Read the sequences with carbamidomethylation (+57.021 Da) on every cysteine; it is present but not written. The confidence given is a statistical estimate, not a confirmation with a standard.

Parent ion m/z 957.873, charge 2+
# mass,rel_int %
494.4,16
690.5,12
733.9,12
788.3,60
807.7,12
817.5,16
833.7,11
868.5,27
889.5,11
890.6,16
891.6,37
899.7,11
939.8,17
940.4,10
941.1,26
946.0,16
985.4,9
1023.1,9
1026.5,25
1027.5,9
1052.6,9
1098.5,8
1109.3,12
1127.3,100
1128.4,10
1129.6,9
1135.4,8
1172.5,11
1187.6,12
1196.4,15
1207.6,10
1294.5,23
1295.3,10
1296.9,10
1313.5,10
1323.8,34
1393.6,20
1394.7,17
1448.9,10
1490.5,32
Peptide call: QQPAS(+79.97)PVT(+79.97)PEVVSDADD
Chance of being right: 0.50
Runners-up: QQPAS(+79.97)PVTPEVVS(+79.97)DADD (0.35)
The peaks do not settle the modification site.
Precursor neutral mass: 1913.731 Da
Identified fragments (top candidate):
788.3 → b7+
1127.3 → y10+
1294.5 → b11+
1393.6 → b12+
1394.7 → b12+ isotope
1490.5 → y13+

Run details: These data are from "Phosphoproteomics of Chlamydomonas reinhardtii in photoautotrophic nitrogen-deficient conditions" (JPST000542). Recorded for this sample: organism: Chlamydomonas reinhardtii; material: cells; genotype: wild type; medium: photoautotrophic, nitrogen-deficient, air with 5% CO2. Cleavage enzyme: trypsin. Tandem mass spectra were obtained on LTQ Orbitrap. MS2 resolution: low (0.5 m/z tolerance).